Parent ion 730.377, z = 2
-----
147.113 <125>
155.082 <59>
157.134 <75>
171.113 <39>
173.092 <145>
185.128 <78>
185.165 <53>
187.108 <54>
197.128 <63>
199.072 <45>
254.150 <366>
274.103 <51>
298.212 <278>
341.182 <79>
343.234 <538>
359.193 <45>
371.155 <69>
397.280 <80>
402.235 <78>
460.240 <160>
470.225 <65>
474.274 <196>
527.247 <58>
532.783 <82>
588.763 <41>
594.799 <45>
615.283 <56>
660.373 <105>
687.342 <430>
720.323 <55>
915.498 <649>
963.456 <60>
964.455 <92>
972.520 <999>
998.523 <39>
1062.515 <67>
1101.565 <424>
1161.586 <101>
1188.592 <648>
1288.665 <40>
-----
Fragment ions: 972.520 y10; 915.498 y9; 1188.592 y12; 343.234 y3; 1101.565 y11; 254.150 b3-H2O; 474.274 y4; 173.092 b2; 147.113 y1; 660.373 y6; 341.182 b4-H2O; 371.155 internal-SEGP; 470.225 b5-H2O; 197.128 internal-PV; 155.082 b2-H2O; 527.247 b6-H2O; 187.108 internal-VS; 274.103 internal-SEG; 594.799 y12 2+; 359.193 b4
Proposed sequence: ATVSEGPSASVMPVK (almost certain)
Modifications: none | Matched intensity: 71% | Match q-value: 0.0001 | Protein: Phosphatidylinositol 4-phosphate 5-kinase type-1 alpha (Pip5k1a, P70182) | Location: 33-47 | Species: Mus musculus | Neutral mass: 1458.739 Da | Order not shown by the fragments: A1-T2, P7-A9, S10-V11, P13-V14

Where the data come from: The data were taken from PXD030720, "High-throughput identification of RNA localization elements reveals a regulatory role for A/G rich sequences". The material is from Mus musculus. Experimental condition: material: RNA pull-down eluate from differentiated neuronal cell lysate; extract: desthiobiotinylated RNA affinity purification. Digestion protease: trypsin. Measured on Q Exactive HF. Multiply charged fragments may be listed at their singly charged m/z, since the data were charge-deconvoluted.